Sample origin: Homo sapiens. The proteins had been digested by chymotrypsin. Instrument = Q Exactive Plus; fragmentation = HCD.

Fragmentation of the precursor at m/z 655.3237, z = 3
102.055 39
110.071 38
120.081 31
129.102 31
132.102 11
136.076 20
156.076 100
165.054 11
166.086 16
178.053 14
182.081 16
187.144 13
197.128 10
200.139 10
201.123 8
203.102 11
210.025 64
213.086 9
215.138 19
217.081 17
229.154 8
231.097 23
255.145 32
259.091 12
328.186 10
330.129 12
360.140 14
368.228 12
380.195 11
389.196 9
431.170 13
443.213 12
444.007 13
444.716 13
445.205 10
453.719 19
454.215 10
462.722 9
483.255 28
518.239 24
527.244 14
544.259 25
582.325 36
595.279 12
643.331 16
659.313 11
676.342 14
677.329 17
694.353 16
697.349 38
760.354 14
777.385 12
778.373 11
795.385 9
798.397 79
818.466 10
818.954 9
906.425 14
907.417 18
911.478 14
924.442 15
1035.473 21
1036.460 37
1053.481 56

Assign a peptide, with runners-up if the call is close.
QVEHTVTEEITDVDLVH
Match confidence: 99%

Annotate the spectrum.
| m/z | ion |
|---|---|
| 102.055 | immonium E |
| 110.071 | immonium H |
| 156.076 | y1 |
| 187.144 | int. IT-CO |
| 197.128 | int. IT-H2O |
| 200.139 | a2 |
| 201.123 | int. TV |
| 203.102 | int. TE-CO |
| 213.086 | int. TE-H2O |
| 215.138 | int. IT |
| 217.081 | int. TD |
| 231.097 | int. TE |
| 255.145 | y2 |
| 259.091 | int. EE |
| 328.186 | int. VDL |
| 330.129 | int. DVD |
| 360.140 | int. TEE |
| 368.228 | y3 |
| 389.196 | b7-H2O^2 |
| 443.213 | int. DVDL |
| 453.719 | b8-H2O^2 |
| 454.215 | b8-NH3^2 |
| 462.722 | b8^2 |
| 483.255 | y4 |
| 518.239 | b9-H2O^2 |
| 527.244 | b9^2 |
| 582.325 | y5 |
| 595.279 | b5 |
| 676.342 | b6-H2O |
| 677.329 | b6-NH3 |
| 694.353 | b6 |
| 697.349 | y6 |
| 777.385 | b7-H2O |
| 778.373 | b7-NH3 |
| 798.397 | y7 |
| 906.425 | b8-H2O |
| 907.417 | b8-NH3 |
| 911.478 | y8 |
| 924.442 | b8 |
| 1035.473 | b9-H2O |
| 1036.460 | b9-NH3 |
| 1053.481 | b9 |

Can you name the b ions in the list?
b5, b6, b8 and b9.

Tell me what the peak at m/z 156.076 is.
The peak at m/z 156.076 comes from y1, that is, the last residue (H), charge 1+.